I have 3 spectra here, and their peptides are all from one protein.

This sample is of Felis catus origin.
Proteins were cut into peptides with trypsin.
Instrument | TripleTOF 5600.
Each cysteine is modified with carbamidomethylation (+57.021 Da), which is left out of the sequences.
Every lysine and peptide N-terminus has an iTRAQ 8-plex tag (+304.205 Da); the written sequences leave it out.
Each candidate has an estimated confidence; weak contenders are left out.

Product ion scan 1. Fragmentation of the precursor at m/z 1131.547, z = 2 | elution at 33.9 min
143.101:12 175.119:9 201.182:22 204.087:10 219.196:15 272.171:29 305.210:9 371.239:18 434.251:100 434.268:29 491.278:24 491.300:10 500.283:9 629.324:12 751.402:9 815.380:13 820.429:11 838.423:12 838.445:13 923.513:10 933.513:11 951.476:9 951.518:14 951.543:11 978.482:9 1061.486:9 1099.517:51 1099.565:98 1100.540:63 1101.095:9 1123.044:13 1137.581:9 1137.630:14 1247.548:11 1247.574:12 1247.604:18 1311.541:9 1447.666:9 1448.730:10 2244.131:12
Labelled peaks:
| m/z | ion |
|---|---|
| 175.119 | y1 |
| 272.171 | y2 |
| 305.210 | tag ion |
| 371.239 | y3 |
| 434.251 | b1 |
| 491.278 | b2 |
| 500.283 | y4 |
| 629.324 | y5 |
| 751.402 | b4 |
| 815.380 | y7 |
| 820.429 | b5-H2O |
| 838.423 | b5 |
| 923.513 | a6 |
| 933.513 | b6-H2O |
| 951.518 | b6 |
| 1061.486 | y9-CH4SO |
| 1123.044 | prec-NH3++ |
| 1137.630 | b8 |
Putative peptide: EGPYSISVM(ox)YGEEEVPR (prob. 0.99)

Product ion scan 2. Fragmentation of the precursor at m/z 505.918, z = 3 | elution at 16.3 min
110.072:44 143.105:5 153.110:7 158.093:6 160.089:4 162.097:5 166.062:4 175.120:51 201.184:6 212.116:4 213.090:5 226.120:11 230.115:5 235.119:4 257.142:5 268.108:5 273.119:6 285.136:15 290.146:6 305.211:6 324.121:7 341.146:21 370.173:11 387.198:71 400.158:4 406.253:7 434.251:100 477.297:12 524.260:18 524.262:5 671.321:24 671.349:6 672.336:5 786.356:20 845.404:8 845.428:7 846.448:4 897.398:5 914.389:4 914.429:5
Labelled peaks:
| m/z | ion |
|---|---|
| 110.072 | imm. H |
| 158.093 | y1-NH3 |
| 175.120 | y1 |
| 226.120 | internal-PQ |
| 235.119 | internal-HP |
| 273.119 | y2-NH3 |
| 285.136 | internal-FH |
| 290.146 | y2 |
| 305.211 | tag ion |
| 341.146 | internal-PQD |
| 370.173 | y3-NH3 |
| 387.198 | y3 |
| 400.158 | internal-DFH |
| 406.253 | a1 |
| 434.251 | b1 |
| 477.297 | a2 |
| 524.260 | y4 |
| 671.321 | y5 |
| 786.356 | y6 |
| 845.428 | b5 |
| 897.398 | y7-NH3 |
| 914.429 | y7 |
Putative peptide: EAPQDFHPDR (prob. 0.99)

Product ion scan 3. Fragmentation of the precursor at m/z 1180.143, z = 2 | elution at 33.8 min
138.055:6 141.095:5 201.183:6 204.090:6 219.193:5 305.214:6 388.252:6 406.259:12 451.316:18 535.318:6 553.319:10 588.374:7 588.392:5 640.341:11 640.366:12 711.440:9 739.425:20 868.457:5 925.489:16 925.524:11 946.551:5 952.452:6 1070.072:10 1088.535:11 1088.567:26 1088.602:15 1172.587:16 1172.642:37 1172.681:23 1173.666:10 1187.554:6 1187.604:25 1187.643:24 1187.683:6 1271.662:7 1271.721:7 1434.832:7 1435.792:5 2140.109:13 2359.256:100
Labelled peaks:
| m/z | ion |
|---|---|
| 305.214 | tag ion |
| 406.259 | b1 |
| 451.316 | y1 |
| 535.318 | b2-H2O |
| 553.319 | b2 |
| 588.374 | y2 |
| 640.366 | b3 |
| 739.425 | b4 |
| 925.524 | b5 |
| 946.551 | y6 |
| 1088.567 | b6 |
| 1172.642 | y8 |
| 1187.643 | b7 |
| 1271.721 | y9 |
Putative peptide: TFSVWYVPEVTGTHK (prob. 0.99)

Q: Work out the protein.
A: Calponin-homology (CH) domain-containing protein (FLNA, A0ABI7VSR4).